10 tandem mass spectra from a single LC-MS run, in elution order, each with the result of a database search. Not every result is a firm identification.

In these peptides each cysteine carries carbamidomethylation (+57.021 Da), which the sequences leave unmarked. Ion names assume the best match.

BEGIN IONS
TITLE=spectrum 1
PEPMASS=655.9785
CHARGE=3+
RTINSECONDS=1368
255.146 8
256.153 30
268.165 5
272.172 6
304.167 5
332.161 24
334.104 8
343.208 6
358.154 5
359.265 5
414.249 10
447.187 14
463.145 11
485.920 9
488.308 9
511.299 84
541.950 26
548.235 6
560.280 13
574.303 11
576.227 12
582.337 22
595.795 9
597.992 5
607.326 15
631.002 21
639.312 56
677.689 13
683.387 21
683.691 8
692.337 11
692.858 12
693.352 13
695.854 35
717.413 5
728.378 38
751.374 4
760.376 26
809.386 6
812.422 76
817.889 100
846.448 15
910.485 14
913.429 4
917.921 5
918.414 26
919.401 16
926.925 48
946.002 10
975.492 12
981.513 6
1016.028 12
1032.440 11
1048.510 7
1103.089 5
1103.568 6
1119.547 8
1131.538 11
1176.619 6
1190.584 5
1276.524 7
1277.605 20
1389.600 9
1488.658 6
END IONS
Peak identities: 359.265 = y3 +IVK, 488.308 = y4 +E, 1048.510 = y8, 1119.547 = y9 +A, 560.280 = y9^2+, 1190.584 = y10 +A, 595.795 = y10^2+, 1277.605 = y11 +S, 639.312 = y11^2+, 695.854 = y12^2+ +I, 760.376 = y13^2+ +E, 817.889 = y14^2+ +D, 926.925 = y15^2+ +W[Dioxidation], 332.161 = b2 +IW[Dioxidation], 447.187 = b3 +D, 576.227 = b4 +E, 918.414 = b8, 751.374 = y13-18^2+, 917.921 = y15-18^2+, 304.167 = a2, 548.235 = a4, 334.104 = int(W[Dioxidation]D), 463.145 = int(W[Dioxidation]DE)
Sequences that fit:
* IW[Dioxidation]DEISAACERDEIVK: 90%
Molecular formula: C83H132N22O31S
Bond coverage: 10 of 15
Protein match: Small ribosomal subunit protein bS1 (rpsA, Q1D5U8)
Taxon: Myxococcus xanthus

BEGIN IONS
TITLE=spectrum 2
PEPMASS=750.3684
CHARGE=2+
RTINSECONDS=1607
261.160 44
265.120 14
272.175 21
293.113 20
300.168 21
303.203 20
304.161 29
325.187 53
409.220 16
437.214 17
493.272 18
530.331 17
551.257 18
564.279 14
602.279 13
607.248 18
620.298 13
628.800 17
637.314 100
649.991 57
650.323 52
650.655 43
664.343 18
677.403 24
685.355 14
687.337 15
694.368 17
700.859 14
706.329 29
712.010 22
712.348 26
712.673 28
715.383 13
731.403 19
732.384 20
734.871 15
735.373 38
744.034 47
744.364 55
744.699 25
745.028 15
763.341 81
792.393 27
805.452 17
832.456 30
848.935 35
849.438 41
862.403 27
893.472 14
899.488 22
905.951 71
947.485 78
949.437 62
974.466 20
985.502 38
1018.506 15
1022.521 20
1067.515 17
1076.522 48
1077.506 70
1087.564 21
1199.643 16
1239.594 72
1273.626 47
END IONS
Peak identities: 731.403 = y6, 832.456 = y7 +T, 947.485 = y8 +N[Deamidated], 1076.522 = y9 +E, 1239.594 = y10 +Y, 620.298 = y10^2+, 261.160 = b2 +FL
Sequences that fit:
* FLYEN[Deamidated]TNLESIR: 70%

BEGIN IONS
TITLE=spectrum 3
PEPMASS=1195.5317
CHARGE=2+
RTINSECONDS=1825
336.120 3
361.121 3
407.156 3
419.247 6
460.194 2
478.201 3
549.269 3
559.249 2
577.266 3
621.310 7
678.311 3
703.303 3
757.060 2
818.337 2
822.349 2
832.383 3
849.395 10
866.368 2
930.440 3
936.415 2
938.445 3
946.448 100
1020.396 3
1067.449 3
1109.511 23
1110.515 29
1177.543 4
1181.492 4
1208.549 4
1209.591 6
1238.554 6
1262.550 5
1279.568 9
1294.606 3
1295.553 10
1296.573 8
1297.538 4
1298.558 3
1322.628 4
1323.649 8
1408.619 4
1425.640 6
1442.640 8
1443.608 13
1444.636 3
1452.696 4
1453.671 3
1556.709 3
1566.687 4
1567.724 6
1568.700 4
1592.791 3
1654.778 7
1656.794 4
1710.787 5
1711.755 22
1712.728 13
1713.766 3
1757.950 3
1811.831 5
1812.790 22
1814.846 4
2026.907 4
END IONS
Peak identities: 419.247 = y3 +MLR, 621.310 = y5 +SD, 849.395 = y7 +PM, 946.448 = y8 +P, 1109.511 = y9 +Y, 1322.628 = y11 +NV, 1566.687 = y13 +DE, 478.201 = b5, 577.266 = b6 +V, 678.311 = b7 +T, 822.349 = b9 +GS, 1279.568 = b13, 832.383 = y7-17, 559.249 = b6-18, 549.269 = a6, 336.120 = int(GYD), 407.156 = int(AGYD), 1110.515 = y9 M+1
Sequences that fit:
* AAGYDVTGSDENVYPPMSDMLR picked at isotope +2: 85%
Molecular formula: C101H154N26O37S2
Bond coverage: 10 of 21
Protein match: UDP-N-acetylmuramate:L-alanyl-gamma-D-glutamyl-meso-diaminopimelate ligase (mpl, Q1DB17)
Taxon: Myxococcus xanthus

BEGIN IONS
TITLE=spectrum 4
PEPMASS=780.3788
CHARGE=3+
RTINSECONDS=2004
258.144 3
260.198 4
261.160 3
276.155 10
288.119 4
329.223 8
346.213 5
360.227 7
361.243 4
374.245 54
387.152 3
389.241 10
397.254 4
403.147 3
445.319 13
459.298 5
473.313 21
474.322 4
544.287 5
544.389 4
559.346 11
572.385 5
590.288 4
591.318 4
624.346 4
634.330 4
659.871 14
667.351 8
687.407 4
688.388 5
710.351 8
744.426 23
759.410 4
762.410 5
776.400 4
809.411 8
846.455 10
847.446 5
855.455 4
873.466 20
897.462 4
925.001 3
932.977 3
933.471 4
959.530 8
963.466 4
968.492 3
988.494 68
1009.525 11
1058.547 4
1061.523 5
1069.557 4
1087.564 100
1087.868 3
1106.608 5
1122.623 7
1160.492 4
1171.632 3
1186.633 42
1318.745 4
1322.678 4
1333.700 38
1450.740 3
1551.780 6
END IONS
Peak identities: 260.198 = y2 +LK, 397.254 = y3 +H, 688.388 = y5 +YQ, 759.410 = y6 +A, 846.455 = y7 +S, 959.530 = y8 +L, 1106.608 = y9 +F, 1322.678 = y11 +DT, 1450.740 = y12 +Q, 1551.780 = y13 +T, 776.400 = y13^2+, 897.462 = y15^2+ +EI, 932.977 = y16^2+ +A, 968.492 = y17^2+ +A, 1061.523 = y19^2+ +AD, 288.119 = b3 +SEA, 403.147 = b4 +D, 933.471 = y16^2+ M+1
Sequences that fit:
* SEADAAEITQDTFLSAYQHLK picked at isotope +1: 90%
Molecular formula: C102H156N26O37
Bond coverage: 15 of 20
Protein match: RNA polymerase sigma-70 factor, ECF subfamily (MXAN_6461, Q1CYD9)
Taxon: Myxococcus xanthus

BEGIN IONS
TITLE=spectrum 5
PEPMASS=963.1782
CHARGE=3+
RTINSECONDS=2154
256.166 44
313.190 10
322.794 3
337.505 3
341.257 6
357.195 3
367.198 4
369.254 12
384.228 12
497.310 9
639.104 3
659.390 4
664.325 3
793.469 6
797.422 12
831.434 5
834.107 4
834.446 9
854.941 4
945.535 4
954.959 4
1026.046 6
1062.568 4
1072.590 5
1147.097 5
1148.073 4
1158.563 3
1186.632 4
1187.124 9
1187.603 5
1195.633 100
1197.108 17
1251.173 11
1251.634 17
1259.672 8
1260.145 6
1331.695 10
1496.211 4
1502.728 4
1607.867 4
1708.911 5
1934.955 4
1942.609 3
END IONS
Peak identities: 659.390 = y5, 831.434 = y7 +GD, 1072.590 = y9 +LQ, 1331.695 = y12 +GMA, 1607.867 = y14 +YL, 1708.911 = y15 +T, 854.941 = y15^2+, 1026.046 = y18^2+ +QTL, 1147.097 = y21^2+ +GNA, 1195.633 = y22^2+ +P, 1259.672 = y23^2+ +Q, 256.166 = b3 +ALA, 369.254 = b4 +L, 497.310 = b5 +Q, 1186.632 = y22-18^2+, 1187.124 = y22-17^2+, 341.257 = a4, 313.190 = int(ALQ)
Sequences that fit:
* ALALQPGNAQTLTYLGMALQGDKQLDR picked at isotope +1: 90%
Molecular formula: C125H208N36O40S
Bond coverage: 11 of 26
Protein match: Tetratricopeptide repeat protein (MXAN_5499, Q1D131)
Taxon: Myxococcus xanthus

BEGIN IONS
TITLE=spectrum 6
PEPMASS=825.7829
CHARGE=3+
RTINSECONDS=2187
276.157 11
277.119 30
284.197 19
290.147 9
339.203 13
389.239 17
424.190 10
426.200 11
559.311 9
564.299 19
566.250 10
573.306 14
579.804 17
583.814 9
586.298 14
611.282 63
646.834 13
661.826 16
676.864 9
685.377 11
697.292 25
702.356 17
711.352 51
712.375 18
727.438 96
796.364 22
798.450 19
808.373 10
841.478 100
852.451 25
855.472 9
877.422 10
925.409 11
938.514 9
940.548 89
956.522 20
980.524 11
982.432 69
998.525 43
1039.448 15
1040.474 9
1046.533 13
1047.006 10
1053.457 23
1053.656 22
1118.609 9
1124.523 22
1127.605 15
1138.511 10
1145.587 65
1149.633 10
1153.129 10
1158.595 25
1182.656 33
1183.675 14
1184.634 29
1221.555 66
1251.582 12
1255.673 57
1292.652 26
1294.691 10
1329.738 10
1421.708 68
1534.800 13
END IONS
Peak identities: 276.157 = y2 +EK, 389.239 = y3 +L, 727.438 = y6 +PQI, 841.478 = y7 +N, 940.548 = y8 +V, 1182.656 = y10 +EI, 1329.738 = y11 +F, 1046.533 = y18^2+, 284.197 = b3 +VAL, 998.525 = b10, 1145.587 = b11 +F, 573.306 = b11^2+, 1292.652 = b12 +F, 646.834 = b12^2+, 1421.708 = b13 +E, 711.352 = b13^2+, 1534.800 = b14 +I, 980.524 = b10-18, 1127.605 = b11-18, 564.299 = b11-18^2+, 702.356 = b13-18^2+, 277.119 = int(FE), 339.203 = int(PQI), 424.190 = int(FFE)
Sequences that fit:
* VALVGREDGTFFEIVNPQILEK picked at isotope +1: 99%
Molecular formula: C113H180N28O34
Bond coverage: 11 of 21
Protein match: Peptide deformylase (def, Q1CVW8)
Taxon: Myxococcus xanthus

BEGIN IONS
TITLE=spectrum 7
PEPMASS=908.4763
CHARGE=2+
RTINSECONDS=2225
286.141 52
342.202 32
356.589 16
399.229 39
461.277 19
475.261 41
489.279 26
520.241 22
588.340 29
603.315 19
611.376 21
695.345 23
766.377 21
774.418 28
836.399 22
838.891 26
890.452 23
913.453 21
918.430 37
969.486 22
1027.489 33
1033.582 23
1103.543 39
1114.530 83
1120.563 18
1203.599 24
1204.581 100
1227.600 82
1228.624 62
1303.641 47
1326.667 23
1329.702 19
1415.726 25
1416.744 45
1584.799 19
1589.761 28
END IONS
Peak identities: 695.345 = y6, 766.377 = y7 +A, 913.453 = y8 +F, 1027.489 = y9 +N, 1114.530 = y10 +S, 1227.600 = y11 +L, 1326.667 = y12 +V, 342.202 = b3 +IID, 489.279 = b4 +F, 588.340 = b5 +V, 461.277 = a4
Sequences that fit:
* IIDFVLSNFANSGVYR picked at isotope +1: 99%
Molecular formula: C84H127N21O24
Bond coverage: 8 of 15
Protein match: Glucose-1-phosphate adenylyltransferase (glgC, Q1DC47)
Taxon: Myxococcus xanthus

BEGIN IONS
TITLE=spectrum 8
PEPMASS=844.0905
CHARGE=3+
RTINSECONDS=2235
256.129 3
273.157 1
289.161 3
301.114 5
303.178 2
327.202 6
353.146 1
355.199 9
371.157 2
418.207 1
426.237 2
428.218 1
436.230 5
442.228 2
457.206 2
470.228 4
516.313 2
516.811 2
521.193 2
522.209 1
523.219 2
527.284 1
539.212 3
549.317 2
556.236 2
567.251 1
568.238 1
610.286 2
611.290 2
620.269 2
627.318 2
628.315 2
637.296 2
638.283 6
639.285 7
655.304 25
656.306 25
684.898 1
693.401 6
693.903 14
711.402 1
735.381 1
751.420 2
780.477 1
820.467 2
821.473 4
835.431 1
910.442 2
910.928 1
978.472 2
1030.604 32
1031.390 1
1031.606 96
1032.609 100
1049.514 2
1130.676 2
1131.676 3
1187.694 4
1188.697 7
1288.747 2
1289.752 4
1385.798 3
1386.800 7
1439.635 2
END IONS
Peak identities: 303.178 = y2 +QR, 418.207 = y3 +D, 735.381 = y6 +FAV, 978.472 = y8 +DQ, 1049.514 = y9 +A, 910.442 = y17^2+, 428.218 = b4, 527.284 = b5 +V, 711.402 = b7 +LA, 693.401 = b7-18
Sequences that fit:
* NVVDVLAPSLVGMDAADQFAVDQR: 55%
* NVVDVLAPALVGM[Oxidation]DAADQFAVDQR: 30%
The evidence is split between these peptides.

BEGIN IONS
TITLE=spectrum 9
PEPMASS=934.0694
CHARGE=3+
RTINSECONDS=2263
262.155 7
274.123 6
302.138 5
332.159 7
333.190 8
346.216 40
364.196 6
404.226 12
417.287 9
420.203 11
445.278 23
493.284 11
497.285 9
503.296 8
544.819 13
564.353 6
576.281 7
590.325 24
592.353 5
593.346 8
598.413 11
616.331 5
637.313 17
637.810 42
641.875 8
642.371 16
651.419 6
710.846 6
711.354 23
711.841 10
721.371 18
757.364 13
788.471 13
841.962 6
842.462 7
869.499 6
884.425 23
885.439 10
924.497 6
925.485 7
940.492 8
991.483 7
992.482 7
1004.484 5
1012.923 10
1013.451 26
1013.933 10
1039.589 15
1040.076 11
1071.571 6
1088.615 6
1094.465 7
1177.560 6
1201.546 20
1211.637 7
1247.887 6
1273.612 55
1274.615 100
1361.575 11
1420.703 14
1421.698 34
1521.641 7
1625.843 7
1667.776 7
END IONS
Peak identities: 262.155 = y2 +SR, 333.190 = y3 +A, 404.226 = y4 +A, 503.296 = y5 +V, 590.325 = y6 +S, 721.371 = y7 +M, 884.425 = y8 +Y, 1201.546 = y11 +GME, 1361.575 = y12 +C, 1012.923 = y18^2+, 1094.465 = y19^2+ +Y, 364.196 = b3 +YSL, 757.364 = b6-18
Sequences that fit:
* YSLFTYPYATACCGMEYMSVAASR picked at isotope +1: 90%
Molecular formula: C123H179N29O38S4
Bond coverage: 12 of 23
Protein match: NADH-quinone oxidoreductase subunit B (nuoB, Q1D8S3)
Taxon: Myxococcus xanthus

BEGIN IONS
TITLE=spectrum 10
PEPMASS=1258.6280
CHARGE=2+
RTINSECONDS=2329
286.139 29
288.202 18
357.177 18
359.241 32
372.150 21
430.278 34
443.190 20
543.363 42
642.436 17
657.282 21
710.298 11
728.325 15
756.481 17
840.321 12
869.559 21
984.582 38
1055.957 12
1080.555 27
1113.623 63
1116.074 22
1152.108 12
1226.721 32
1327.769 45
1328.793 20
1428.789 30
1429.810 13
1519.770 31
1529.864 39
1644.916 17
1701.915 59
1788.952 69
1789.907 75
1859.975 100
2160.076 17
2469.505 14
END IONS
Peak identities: 288.202 = y2 +LR, 359.241 = y3 +A, 430.278 = y4 +A, 543.363 = y5 +L, 642.436 = y6 +V, 756.481 = y7 +N, 869.559 = y8 +L, 984.582 = y9 +D, 1113.623 = y10 +E, 1226.721 = y11 +L, 1327.769 = y12 +T, 1428.789 = y13 +T, 1529.864 = y14 +T, 1701.915 = y16 +GD, 1788.952 = y17 +S, 1859.975 = y18 +A, 2160.076 = y21 +GN[Deamidated]Q, 1080.555 = y21^2+, 1116.074 = y22^2+ +A, 286.139 = b3 +DVA, 357.177 = b4 +A, 657.282 = b7 +GN[Deamidated]Q, 728.325 = b8 +A, 710.298 = b8-18, 372.150 = int(AGN[Deamidated]Q)
Sequences that fit:
* DVAAGN[Deamidated]QASGDTTTLEDLNVLAALR: 80%
* DVAAGNQ[Deamidated]ASGDTTTLEDLNVLAALR: 15%
The doubt is over which residue is modified.
Protein match: Acetyl-coenzyme A synthetase (acsA, Q1D984)
Taxon: Myxococcus xanthus

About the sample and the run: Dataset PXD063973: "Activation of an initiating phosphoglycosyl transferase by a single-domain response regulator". The sample derives from Myxococcus xanthus DK 1622. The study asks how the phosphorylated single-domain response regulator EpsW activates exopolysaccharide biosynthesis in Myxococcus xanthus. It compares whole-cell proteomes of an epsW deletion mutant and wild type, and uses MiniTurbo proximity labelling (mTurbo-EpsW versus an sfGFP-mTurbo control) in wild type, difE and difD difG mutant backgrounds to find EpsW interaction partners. Conditions of this sample: strain: DK1622 background; material: cells. The sample was digested using trypsin. Instrument: Orbitrap Exploris 480; fragmentation: HCD.